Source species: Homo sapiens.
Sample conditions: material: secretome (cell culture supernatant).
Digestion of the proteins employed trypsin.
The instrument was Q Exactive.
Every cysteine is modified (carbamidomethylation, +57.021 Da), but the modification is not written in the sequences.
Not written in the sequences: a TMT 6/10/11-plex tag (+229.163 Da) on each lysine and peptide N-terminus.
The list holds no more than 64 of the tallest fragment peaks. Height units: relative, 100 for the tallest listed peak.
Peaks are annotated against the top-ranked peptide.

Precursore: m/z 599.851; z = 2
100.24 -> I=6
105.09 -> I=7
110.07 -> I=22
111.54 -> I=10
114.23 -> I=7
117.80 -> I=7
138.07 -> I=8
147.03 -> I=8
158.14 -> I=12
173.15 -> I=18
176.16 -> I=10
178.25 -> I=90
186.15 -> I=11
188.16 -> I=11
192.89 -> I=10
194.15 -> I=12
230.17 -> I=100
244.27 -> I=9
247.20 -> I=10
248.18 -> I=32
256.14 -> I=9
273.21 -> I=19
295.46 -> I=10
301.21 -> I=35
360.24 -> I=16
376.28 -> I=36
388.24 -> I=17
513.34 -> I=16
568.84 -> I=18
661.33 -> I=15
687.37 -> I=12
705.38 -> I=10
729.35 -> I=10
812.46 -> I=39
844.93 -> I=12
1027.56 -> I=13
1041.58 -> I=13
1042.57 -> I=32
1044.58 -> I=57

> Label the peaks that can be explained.
y1 +K 376.28; y2 +H 513.34; b1 +A 301.21; b2 +S 388.24; a1 273.21; a2 360.24; immonium H 110.07; cleaved tag 230.17

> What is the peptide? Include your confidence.
- ASPSNHK | 90%

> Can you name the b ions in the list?
b1 and b2.

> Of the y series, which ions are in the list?
y1 and y2.